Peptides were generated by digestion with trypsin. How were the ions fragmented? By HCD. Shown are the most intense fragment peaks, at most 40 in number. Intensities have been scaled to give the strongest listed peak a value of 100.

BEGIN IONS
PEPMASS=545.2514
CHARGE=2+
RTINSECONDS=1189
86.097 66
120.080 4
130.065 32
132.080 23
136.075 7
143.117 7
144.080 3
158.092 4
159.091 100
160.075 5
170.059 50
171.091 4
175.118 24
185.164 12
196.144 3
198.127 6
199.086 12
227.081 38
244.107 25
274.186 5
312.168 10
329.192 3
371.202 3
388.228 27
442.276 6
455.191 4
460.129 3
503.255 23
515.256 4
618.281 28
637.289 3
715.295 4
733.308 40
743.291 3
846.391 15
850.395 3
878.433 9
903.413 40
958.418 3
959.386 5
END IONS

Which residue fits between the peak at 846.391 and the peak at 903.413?
The two peaks differ by 57.022; this matches glycine (G), residue mass 57.021.

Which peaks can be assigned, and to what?
  86.097 imm. L/I
  158.092 y_1-NH3+
  159.091 imm. W
  175.118 y_1+
  244.107 b_2+
  274.186 y_2+
  329.192 a_3+
  371.202 y_3-NH3+
  388.228 y_3+
  460.129 int(DDDN)
  503.255 y_4+
  618.281 y_5+
  715.295 y_6-H2O+
  733.308 y_6+
  846.391 y_7+
  903.413 y_8+

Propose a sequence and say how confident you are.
{"WGIDDDNVR": 0.99}